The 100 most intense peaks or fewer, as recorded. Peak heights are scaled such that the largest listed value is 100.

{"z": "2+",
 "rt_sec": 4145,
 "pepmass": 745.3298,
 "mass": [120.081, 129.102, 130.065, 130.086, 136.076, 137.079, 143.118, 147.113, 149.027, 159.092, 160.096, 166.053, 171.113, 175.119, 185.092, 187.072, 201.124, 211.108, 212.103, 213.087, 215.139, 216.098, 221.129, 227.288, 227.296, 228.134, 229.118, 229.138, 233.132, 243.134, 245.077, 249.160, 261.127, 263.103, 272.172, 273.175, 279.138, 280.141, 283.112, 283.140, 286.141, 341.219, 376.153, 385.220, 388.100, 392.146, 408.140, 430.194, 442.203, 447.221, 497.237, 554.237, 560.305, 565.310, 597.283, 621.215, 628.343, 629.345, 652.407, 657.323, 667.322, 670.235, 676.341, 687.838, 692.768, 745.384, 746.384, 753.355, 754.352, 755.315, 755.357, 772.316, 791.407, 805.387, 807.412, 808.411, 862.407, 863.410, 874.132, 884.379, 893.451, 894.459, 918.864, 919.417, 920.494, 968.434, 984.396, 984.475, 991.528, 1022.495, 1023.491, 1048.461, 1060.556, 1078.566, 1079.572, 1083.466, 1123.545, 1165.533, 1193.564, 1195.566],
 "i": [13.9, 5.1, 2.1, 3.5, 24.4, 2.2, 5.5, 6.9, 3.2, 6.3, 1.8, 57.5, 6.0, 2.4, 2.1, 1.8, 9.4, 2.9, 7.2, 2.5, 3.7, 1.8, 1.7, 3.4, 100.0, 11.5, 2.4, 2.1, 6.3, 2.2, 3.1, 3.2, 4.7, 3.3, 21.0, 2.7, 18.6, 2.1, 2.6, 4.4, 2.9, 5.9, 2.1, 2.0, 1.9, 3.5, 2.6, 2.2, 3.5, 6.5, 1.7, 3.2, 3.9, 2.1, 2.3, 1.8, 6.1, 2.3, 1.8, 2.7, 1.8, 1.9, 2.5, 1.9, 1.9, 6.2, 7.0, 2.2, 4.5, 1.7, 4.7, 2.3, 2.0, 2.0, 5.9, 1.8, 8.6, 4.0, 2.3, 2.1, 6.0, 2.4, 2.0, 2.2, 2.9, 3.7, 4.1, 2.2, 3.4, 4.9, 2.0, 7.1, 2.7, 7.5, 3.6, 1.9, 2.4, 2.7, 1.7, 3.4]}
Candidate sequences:
* VQLSNDFDEYIM(ox), confident
Modified residues: oxidation on M12
Calculated mass: 1488.6443 Da
Precursor mass error: +0.5 ppm
Matched intensity: 31%
Bond coverage: 7 of 11
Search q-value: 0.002
Protein match: Complement C3 (C3, P01024)
Location: 1552-1563
Cleavage: one end was not made by the enzyme
Residues the ladder does not order: V1-Q2, S4-D6, F7-D8
Labelled peaks: 166.053: y(1), 279.138: y(2), 442.203: y(3), 228.134: b(2), 341.219: b(3), 657.323: b(6), 919.417: b(8), 1048.461: b(9), 215.139: y(2)-CH4SO, 261.127: y(2)-H2O, 211.108: b(2)-NH3, 392.146: internal FDE, 408.140: internal DEY, 430.194: internal LSND, 120.081: imm. F, 136.076: imm. Y, 137.079: imm. Y+i, 229.138: b(2)+i, 280.141: y(2)+i

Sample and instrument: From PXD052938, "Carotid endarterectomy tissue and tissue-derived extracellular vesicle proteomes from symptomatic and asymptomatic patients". organism=Homo sapiens. Proteins were proteolysed with trypsin. Run on Orbitrap Exploris 480, fragmented with HCD.